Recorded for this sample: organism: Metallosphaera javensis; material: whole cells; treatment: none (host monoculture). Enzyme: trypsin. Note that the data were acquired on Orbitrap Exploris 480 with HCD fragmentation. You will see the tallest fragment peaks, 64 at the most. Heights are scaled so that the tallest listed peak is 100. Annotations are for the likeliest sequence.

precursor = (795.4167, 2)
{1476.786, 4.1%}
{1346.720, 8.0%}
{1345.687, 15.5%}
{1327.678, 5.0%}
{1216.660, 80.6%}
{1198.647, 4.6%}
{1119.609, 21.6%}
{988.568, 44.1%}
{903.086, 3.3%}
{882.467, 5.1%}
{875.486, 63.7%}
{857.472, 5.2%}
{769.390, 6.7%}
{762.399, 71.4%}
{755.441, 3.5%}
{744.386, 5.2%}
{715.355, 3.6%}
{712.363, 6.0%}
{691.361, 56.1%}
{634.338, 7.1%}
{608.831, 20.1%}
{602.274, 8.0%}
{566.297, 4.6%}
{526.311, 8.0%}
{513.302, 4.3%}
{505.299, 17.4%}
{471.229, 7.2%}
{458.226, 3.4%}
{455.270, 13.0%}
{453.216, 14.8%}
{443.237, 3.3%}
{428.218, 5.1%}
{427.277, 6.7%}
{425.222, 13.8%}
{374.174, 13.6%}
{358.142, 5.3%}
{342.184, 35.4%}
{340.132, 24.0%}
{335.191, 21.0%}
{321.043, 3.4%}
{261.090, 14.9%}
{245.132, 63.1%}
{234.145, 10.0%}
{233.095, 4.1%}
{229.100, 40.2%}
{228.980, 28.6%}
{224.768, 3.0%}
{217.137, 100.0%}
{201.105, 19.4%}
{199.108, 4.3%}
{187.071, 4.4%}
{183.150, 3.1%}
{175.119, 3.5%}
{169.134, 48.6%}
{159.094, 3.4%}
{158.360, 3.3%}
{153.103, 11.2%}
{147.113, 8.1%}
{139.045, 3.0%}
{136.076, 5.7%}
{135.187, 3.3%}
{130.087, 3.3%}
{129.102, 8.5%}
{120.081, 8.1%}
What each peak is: 147.113 y1, 234.145 y2, 335.191 y3, 505.299 y5, 634.338 y6, 691.361 y7, 762.399 y8, 875.486 y9, 988.568 y10, 1119.609 y11, 1216.660 y12, 608.831 y12++, 1345.687 y13, 245.132 b2, 374.174 b3, 471.229 b4, 602.274 b5, 715.355 b6, 129.102 y1-H2O, 130.087 y1-NH3, 744.386 y8-H2O, 857.472 y9-H2O, 1198.647 y12-H2O, 1327.678 y13-H2O, 453.216 b4-H2O, 217.137 a2, 187.071 int GE, 201.105 int PM-CO, 229.100 int PM, 233.095 int ME-CO, 261.090 int ME, 340.132 int MEP-H2O, 342.184 int PML, 358.142 int MEP, 455.270 int PMLL
Proposed peptides:
1. IMEPMLLAGEGITSK (99%)
Calculated monoisotopic mass: 1588.8205 Da
Mass error: -1.0 ppm
Bonds covered: 12 of 14
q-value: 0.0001
Neutral mass: 1588.819 Da